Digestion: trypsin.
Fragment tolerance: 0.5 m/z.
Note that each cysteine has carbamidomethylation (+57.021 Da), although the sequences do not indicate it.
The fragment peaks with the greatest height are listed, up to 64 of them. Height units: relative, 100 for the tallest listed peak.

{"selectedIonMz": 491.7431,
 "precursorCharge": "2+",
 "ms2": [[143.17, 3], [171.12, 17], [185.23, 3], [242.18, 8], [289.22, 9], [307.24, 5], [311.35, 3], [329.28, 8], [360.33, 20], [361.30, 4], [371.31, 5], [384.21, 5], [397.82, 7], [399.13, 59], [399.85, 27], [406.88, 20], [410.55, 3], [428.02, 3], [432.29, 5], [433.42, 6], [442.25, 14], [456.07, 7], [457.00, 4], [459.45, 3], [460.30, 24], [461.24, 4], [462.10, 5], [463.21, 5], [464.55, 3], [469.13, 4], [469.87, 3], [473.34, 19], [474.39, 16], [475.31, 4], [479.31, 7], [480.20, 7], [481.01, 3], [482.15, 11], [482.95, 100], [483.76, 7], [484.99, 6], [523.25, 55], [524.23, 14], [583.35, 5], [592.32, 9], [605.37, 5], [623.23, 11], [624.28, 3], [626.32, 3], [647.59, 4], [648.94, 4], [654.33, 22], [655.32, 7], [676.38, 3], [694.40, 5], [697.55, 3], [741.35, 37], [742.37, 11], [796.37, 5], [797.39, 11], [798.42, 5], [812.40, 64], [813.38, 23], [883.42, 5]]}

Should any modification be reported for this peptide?
None.

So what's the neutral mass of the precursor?
With 1.00728 as the proton mass, (m/z − 1.00728) × 2 = 981.472 Da.

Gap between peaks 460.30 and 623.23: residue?
Here the gap is 162.93, a match for tyrosine (Y) with its residue mass of 163.06.

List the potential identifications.
VAASMYANR
Confidence in the match: high, 99%
Close rivals: none in contention

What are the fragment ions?
y2 = 289.22, y3 = 360.33, y4 = 523.25, y5 = 654.33, y6 = 741.35, y7 = 812.40, y7^2 = 406.88, y8 = 883.42, b2 = 171.12, b3 = 242.18, b4 = 329.28, b5 = 460.30, b6 = 623.23, b7 = 694.40, b6-H2O = 605.37, b7-H2O = 676.38, a2 = 143.17, a5 = 432.29, b5-H2O or y8^2 = 442.25, precursor-H2O^2 = 482.95, y3 M+1 = 361.30, b5 M+1 = 461.24, y4 M+1 = 524.23, b6 M+1 = 624.28, y5 M+1 = 655.32, y6 M+1 = 742.37, y7 M+1 = 813.38

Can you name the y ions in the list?
y2, y3, y4, y5, y6, y7 and y8.